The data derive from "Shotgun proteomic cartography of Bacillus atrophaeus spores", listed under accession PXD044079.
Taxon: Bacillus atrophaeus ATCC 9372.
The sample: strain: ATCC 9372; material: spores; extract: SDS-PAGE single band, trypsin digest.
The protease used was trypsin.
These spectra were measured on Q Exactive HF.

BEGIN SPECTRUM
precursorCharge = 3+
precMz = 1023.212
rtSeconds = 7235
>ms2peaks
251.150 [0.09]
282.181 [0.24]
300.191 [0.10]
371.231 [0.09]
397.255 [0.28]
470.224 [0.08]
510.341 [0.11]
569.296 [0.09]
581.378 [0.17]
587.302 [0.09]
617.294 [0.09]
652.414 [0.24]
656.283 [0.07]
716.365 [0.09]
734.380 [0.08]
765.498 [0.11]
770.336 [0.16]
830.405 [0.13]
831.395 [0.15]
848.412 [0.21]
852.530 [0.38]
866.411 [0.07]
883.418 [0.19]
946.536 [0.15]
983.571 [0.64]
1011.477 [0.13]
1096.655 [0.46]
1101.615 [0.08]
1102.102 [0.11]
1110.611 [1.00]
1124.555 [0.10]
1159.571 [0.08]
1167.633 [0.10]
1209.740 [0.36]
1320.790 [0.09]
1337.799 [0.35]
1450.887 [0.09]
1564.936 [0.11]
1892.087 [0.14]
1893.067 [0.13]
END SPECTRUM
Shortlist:
1. VSLATDFNPGSSPTENIQLIMSIAALHLK - 99%
Chemical formula: C136H223N35O43S
Monoisotopic mass: 3066.6060 Da
Backbone bonds with an ion: 18 of 28
Protein: Imidazolonepropionase (hutI, A0ABN3ZFY3)
Location: 319-347
Species: Bacillus atrophaeus
Neutral mass: 3066.614 Da
Residues whose order the peaks leave open: V1-L3, T5-D6, P9-S12, P13-E15, H27-K29
Fragment assignments:
internal LH 251.150
b(3)-H2O 282.181
b(3) 300.191
b(4) 371.231
y(3) 397.255
y(4) 510.341
b(6)-H2O 569.296
y(5) 581.378
b(6) 587.302
y(6) 652.414
b(7)-H2O 716.365
b(7) 734.380
y(7) 765.498
b(8)-H2O 830.405
b(8)-NH3 831.395
b(8) 848.412
y(8) 852.530
y(17)(2+) 946.536
y(9) 983.571
y(10) 1096.655
y(21)-H2O(2+) 1101.615
y(21)-NH3(2+) 1102.102
y(21)(2+) 1110.611
y(22)(2+) 1167.633
y(11) 1209.740
y(12) 1337.799
y(13) 1450.887
y(14) 1564.936
y(17) 1892.087